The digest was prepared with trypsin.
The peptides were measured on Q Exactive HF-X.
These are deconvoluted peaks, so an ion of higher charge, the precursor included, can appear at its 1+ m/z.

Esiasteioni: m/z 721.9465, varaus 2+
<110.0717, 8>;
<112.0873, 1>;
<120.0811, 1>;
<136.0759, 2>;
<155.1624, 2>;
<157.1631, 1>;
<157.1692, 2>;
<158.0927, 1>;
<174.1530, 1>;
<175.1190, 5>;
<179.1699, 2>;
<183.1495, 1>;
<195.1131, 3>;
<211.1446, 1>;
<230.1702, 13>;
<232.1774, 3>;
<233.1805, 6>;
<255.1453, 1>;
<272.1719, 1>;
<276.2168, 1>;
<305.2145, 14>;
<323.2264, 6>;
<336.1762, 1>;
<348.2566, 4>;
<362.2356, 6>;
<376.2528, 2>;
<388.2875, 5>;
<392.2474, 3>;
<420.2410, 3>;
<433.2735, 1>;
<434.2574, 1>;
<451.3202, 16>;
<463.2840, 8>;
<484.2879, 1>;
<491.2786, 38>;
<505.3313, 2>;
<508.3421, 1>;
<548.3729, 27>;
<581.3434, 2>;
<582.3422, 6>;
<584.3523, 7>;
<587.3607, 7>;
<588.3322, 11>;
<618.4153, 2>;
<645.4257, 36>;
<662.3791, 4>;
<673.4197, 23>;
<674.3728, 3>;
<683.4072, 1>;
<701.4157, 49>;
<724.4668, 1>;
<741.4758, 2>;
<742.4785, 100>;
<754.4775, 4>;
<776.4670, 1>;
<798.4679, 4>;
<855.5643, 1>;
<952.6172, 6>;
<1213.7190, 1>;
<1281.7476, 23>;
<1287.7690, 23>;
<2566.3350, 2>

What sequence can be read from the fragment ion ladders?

The neutral mass calculated from the precursor m/z 721.9465 and charge 2+ is 1441.878 Da.

y ions read from the C-terminal end; the starting point is water plus a proton (19.018):
y1 451.3202: +432.3024 = K(+304.21)
y2 548.3729: +97.0527 = P
y3 645.4257: +97.0528 = P
y4 742.4785: +97.0528 = P
y5 855.5643: +113.0858 = L/I
y6 952.6172: +97.0529 = P
What remains between the final y ion and the whole peptide (MH+)? 490.27 = a gap consistent with W, or A + D, or E + G, after taking off the terminal +304.21

b series | from N-terminus | start H+ (1.007):
b1 362.2356: +361.2283 = G with the terminal +304.21
b2 491.2786: +129.0430 = E
b3 588.3322: +97.0536 = P
b4 701.4157: +113.0835 = L/I
b5 798.4679: +97.0522 = P
Step from the last b ion to MH+ less water: 626.41 = a gap, left open

Match: [+304.2071]-GEPLPPPK[+304.2071], calculated mass 1441.879 Da. The steps do not tell L from I, so the letters chosen there are not shown by the ladders.

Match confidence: confident
Assignments: y(1) (451.32), y(2) (548.37), y(3) (645.43), y(4) (742.48), y(5) (855.56), y(6) (952.62), b(1) (362.24), b(2) (491.28), b(3) (588.33), b(4) (701.42), b(5) (798.47), y(4)-H2O (724.47), b(4)-H2O (683.41), a(2) (463.28), a(4) (673.42), int PL-CO (183.15), int PP (195.11), int PL (211.14), whole tag (305.21)